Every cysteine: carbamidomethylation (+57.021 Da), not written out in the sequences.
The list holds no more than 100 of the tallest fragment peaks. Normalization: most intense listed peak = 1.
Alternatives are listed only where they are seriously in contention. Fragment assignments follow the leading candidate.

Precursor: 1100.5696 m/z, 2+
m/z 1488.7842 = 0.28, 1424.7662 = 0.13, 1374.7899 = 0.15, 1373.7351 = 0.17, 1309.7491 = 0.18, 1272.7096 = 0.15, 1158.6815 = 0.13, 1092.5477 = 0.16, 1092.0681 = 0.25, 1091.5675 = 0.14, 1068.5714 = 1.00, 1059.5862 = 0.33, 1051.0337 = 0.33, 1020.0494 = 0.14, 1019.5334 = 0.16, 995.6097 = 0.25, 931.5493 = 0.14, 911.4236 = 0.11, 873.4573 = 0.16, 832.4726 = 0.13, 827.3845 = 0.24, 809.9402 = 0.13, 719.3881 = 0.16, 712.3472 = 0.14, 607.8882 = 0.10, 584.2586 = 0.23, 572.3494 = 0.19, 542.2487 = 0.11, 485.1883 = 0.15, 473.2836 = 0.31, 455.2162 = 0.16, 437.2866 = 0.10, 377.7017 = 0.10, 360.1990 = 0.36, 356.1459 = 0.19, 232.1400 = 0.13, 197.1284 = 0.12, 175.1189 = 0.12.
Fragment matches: 175.1189 is y1; 197.1284 is b2; 232.1400 is y2; 356.1459 is int PEE; 360.1990 is y4; 455.2162 is b4; 473.2836 is y5; 485.1883 is int PEEE; 572.3494 is y6; 584.2586 is b5; 712.3472 is b6; 719.3881 is y7; 827.3845 is b7; 832.4726 is y8; 873.4573 is y16²⁺; 931.5493 is y9; 995.6097 is y10-CH4SO; 1051.0337 is y19²⁺; 1059.5862 is y10; 1068.5714 is parent-CH4SO²⁺; 1091.5675 is parent-H2O²⁺; 1092.0681 is parent-NH3²⁺; 1158.6815 is y11; 1272.7096 is y12; 1309.7491 is y13-CH4SO; 1373.7351 is y13; 1488.7842 is y14
Putative IDs:
  VPEEEKDTNVQVLM[Oxidation]VLGAGR, 99%
Mods: oxidation on M14
Elemental formula: C93H158N26O33S
Calculated monoisotopic mass: 2199.1205 Da
Precursor error: +1.9 ppm
Matched intensity: 82%
Cleavages seen: 17 of 19
Protein: Protein arginine N-methyltransferase 5 (PRMT5, O14744)
Residues: 349-368
Taxon: Homo sapiens
Precursor neutral mass: 2199.125 Da
Stretches of unproven order: G17-A18

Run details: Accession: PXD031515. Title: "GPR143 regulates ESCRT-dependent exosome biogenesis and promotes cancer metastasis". The sample comes from Homo sapiens. The instrument in this experiment was Q Exactive.